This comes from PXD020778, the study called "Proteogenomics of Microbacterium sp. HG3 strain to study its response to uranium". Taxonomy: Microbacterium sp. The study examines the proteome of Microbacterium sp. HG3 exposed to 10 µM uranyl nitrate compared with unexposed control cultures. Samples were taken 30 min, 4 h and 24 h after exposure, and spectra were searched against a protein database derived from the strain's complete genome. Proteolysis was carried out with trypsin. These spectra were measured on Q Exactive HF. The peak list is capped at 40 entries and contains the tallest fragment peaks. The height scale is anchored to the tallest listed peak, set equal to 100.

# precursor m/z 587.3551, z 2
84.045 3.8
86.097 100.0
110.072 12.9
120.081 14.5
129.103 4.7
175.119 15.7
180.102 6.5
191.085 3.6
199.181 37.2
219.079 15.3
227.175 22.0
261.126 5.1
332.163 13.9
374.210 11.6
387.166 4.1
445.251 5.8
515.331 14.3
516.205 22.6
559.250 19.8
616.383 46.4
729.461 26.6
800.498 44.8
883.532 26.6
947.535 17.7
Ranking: {"LLM[Oxidation]AITGLGIR": "50%", "LIM[Oxidation]AITGLGIR": "50%"}
Matched peaks (first sequence):
mz,ion
175.119,y1 +R
515.331,y5
616.383,y6 +T
729.461,y7 +I
800.498,y8 +A
947.535,y9 +M[Oxidation]
227.175,b2 +LL
374.210,b3 +M[Oxidation]
445.251,b4 +A
883.532,y9-CH4SO
199.181,a2
191.085,int(M[Oxidation]A-CO)
219.079,int(M[Oxidation]A)
261.126,int(LM[Oxidation])
332.163,int(LM[Oxidation]A)
86.097,imm L/I